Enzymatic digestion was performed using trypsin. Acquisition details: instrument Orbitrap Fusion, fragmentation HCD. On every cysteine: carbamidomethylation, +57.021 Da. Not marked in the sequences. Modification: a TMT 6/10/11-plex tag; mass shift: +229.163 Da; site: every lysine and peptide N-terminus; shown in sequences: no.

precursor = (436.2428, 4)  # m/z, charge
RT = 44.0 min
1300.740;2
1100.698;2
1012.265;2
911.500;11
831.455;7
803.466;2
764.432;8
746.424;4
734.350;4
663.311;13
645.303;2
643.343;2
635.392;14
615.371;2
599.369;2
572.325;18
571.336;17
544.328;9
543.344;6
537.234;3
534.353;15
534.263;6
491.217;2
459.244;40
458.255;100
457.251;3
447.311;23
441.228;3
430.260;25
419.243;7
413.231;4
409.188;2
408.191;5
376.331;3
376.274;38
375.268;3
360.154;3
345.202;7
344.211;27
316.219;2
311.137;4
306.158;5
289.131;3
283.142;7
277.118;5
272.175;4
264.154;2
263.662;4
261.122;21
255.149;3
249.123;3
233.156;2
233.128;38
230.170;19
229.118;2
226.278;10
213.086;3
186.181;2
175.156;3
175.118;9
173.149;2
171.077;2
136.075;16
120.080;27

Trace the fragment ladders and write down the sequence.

Precursor at m/z 436.2428 and 4+, hence neutral mass 1740.942 Da.

Here is the y series, read from the C-terminus and starting from water plus a proton (19.018):
y1 376.274: +357.256 = K(+229.16)
y2 447.311: +71.037 = A
y4 635.392: +188.081 = a gap that could be G + M, or S + T
y5 764.432: +129.040 = E
y6 911.500: +147.068 = F
From the last y ion to the whole peptide (MH+): 830.45 = a gap, left open

b ions, from the N-terminus, starting at a proton (1.007):
b1 344.211: +343.204 = N with the terminal +229.16
b2 458.255: +114.044 = N
b3 571.336: +113.081 = L/I
b5 831.455: +260.119 = a gap that could be L/I + M(+15.99), or P + Y

Combined: NNL[260.119 Da]FE[188.081 Da]AK. These steps give only the mass of each gap. Leu and Ile weigh the same, so both are written L.

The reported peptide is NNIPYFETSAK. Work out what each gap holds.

PY weighs 260.116, for the gap of 260.119.
TS weighs 188.080, for the gap of 188.081.
Whole peptide: calculated 1740.945 Da, measured 1740.942.

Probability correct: 0.99
Peak annotations: 120.080 is immonium F, 136.075 is immonium Y, 230.170 is whole tag, 233.128 is int(PY-CO), 249.123 is int(FE-CO), 261.122 is int(PY), 277.118 is int(FE), 283.142 is int(YF-CO), 311.137 is int(YF), 316.219 is a1, 344.211 is b1, 376.274 is y1, 408.191 is int(PYF), 430.260 is a2, 441.228 is b2-NH3, 447.311 is y2, 458.255 is b2, 537.234 is int(PYFE), 543.344 is a3, 571.336 is b3, 635.392 is y4, 746.424 is y5-H2O, 764.432 is y5, 831.455 is b5, 911.500 is y6